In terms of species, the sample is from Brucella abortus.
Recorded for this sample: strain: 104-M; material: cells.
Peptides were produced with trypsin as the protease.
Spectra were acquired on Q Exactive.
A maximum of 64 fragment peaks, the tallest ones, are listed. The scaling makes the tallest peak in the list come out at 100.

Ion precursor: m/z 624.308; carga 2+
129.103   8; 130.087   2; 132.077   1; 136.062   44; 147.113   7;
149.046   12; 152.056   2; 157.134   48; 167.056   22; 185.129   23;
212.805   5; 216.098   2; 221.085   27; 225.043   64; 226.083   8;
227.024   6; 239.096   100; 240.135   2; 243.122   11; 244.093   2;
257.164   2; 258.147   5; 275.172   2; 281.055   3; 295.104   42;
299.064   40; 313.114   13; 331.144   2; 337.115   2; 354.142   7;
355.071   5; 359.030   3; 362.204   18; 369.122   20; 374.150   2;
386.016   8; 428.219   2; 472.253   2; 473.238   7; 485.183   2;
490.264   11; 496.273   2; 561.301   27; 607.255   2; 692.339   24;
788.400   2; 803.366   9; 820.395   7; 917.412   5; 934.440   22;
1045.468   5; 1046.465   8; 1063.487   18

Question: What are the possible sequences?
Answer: ALENQMAQSQK
Posterior probability: 99%

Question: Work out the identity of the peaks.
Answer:
129.103	y1-H2O
130.087	y1-NH3
147.113	y1
157.134	a2
185.129	b2
257.164	y2-H2O
258.147	y2-NH3
275.172	y2
331.144	int. QMA
362.204	y3
374.150	int. NQM
428.219	b4
472.253	y4-H2O
473.238	y4-NH3
490.264	y4
561.301	y5
692.339	y6
803.366	y7-NH3
820.395	y7
917.412	y8-NH3
934.440	y8
1045.468	y9-H2O
1046.465	y9-NH3
1063.487	y9

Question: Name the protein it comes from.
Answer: Sensor kinase CckA (cckA, P0DOA0), residues 554 to 564.

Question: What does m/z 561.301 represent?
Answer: Identity of m/z 561.301: y5 - the last 5 residues (AQSQK), charge 1+.

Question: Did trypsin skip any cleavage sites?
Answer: No missed sites.